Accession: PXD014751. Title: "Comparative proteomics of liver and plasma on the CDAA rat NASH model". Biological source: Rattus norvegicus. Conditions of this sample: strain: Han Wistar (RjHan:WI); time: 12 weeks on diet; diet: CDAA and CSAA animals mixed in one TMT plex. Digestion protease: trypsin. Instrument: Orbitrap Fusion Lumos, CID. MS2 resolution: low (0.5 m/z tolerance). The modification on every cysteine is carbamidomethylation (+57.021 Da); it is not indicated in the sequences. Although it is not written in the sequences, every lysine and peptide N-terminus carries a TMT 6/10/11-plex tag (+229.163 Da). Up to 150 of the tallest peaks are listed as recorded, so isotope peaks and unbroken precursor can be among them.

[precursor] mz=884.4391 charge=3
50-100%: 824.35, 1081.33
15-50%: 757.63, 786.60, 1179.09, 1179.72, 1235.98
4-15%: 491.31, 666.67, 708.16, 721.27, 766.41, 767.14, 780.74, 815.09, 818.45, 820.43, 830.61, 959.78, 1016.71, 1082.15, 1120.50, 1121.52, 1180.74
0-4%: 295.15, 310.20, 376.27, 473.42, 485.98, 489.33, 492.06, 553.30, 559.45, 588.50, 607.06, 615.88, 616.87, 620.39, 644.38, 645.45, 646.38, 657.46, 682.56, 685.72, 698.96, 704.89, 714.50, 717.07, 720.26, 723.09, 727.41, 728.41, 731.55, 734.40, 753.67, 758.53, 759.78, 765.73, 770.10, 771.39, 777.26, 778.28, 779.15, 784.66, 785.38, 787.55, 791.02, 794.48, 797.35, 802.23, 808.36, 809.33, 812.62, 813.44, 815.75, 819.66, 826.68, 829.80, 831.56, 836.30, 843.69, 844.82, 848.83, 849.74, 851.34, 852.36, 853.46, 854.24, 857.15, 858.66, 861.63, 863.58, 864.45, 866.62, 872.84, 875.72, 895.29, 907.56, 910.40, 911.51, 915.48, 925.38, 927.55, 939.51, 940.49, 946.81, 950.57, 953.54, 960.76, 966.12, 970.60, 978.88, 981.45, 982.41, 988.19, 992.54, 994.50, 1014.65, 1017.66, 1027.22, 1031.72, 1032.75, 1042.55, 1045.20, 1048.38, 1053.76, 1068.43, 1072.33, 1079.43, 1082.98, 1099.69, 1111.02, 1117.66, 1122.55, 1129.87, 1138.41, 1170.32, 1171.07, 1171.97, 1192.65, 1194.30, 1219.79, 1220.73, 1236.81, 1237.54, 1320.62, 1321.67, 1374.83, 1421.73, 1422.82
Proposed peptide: IFHDLDM(+15.99)LTTVQEENEPVIY
Confidence: secure
Mods: oxidation on M7
Chemical formula: C116[13C]4H184N25[15N]O39S
Monoisotopic mass: 2650.3039 Da
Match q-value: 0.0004
Species: Rattus norvegicus
Cleavage: one end was not made by the enzyme
Order not fixed by the main ion series: I1-M7, P17-V18
Labelled peaks:
- 491.31: y4
- 863.58: y7
- 992.54: y8
- 1120.50: y9
- 559.45: b7++
- 615.88: b8++
- 717.07: b10++
- 766.41: b11++
- 830.61: b12++
- 895.29: b13++
- 959.78: b14++
- 1016.71: b15++
- 1179.09: b18++
- 1235.98: b19++
- 708.16: b10-H2O++
- 757.63: b11-H2O++
- 1081.33: b16++ or y18++
- 864.45: y7 13C
- 1121.52: y9 13C